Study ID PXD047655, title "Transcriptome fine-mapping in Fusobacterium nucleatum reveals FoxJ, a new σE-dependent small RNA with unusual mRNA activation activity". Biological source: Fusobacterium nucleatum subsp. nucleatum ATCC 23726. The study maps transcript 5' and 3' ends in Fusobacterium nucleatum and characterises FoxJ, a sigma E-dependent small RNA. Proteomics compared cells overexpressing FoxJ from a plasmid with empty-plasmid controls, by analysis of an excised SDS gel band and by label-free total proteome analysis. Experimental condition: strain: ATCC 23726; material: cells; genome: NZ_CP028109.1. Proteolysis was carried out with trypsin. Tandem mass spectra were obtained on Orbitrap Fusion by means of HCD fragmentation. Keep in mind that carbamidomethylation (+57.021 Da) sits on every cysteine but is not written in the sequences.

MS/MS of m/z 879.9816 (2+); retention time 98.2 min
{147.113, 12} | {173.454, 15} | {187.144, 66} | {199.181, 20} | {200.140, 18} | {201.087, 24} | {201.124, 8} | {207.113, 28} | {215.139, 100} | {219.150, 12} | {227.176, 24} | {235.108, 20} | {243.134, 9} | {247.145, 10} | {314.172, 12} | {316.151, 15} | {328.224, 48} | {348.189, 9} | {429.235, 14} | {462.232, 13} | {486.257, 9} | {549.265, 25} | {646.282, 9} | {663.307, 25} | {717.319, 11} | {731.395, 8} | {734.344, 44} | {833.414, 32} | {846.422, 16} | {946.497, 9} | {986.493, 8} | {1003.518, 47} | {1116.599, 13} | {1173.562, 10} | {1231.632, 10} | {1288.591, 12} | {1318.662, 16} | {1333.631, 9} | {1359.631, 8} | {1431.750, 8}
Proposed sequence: TIILSDIGIVANSNNSK (99%)
Modifications: none; Elemental formula: C75H131N21O27; Monoisotopic mass: 1757.9523 Da; Precursor error: -2.1 ppm; Backbone bonds with an ion: 14 of 16; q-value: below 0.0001; From protein: Alpha-2-macroglobulin family protein (HMPREF0397_0223, D5RAI8); Neutral mass: 1757.949 Da
Ion assignments:
y1: 147.113
a2: 187.144
internal II-CO: 199.181
internal LS: 201.124
b2: 215.139
internal II: 227.176
internal LSD: 316.151
b3: 328.224
y3: 348.189
internal ILSD: 429.235
y4: 462.232
y5: 549.265
y6-NH3: 646.282
y6: 663.307
y7-NH3: 717.319
y7: 734.344
y8: 833.414
y9: 946.497
y10-NH3: 986.493
y10: 1003.518
y11: 1116.599
y12: 1231.632
y13: 1318.662
y14: 1431.750